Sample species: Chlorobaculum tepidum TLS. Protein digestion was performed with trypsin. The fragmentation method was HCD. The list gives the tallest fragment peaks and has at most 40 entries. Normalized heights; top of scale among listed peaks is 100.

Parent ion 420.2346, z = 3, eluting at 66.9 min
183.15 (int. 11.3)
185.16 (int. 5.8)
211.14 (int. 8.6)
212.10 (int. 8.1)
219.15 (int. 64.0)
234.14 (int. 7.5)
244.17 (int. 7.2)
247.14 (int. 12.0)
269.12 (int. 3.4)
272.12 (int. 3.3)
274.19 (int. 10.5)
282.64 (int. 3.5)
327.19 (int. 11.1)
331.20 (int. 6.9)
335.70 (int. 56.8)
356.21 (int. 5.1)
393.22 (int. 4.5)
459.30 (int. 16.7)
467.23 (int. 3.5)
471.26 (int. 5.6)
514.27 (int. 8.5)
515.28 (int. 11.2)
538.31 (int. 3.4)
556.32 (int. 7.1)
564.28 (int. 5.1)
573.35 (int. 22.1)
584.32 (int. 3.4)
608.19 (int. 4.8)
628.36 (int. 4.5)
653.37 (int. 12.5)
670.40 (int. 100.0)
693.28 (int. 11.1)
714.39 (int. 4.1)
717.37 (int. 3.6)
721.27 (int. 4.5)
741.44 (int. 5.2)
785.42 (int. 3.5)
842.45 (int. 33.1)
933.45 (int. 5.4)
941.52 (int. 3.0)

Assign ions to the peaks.
y2 at 274.19, y4 at 459.30, y5 at 573.35, y6 at 670.40, y6^2 at 335.70, y7 at 785.42, y7^2 at 393.22, y8 at 842.45, y9 at 941.52, y9^2 at 471.26, y5-NH3 at 556.32, y6-NH3 at 653.37, y6-NH3^2 at 327.19, internal PN at 212.10, internal VF-CO at 219.15, internal VF at 247.14, internal PNG at 269.12, internal VGD at 272.12

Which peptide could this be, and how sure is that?
AVFVGDPNGKVR
Estimated confidence: 0.99
Lower-ranked matches: none in contention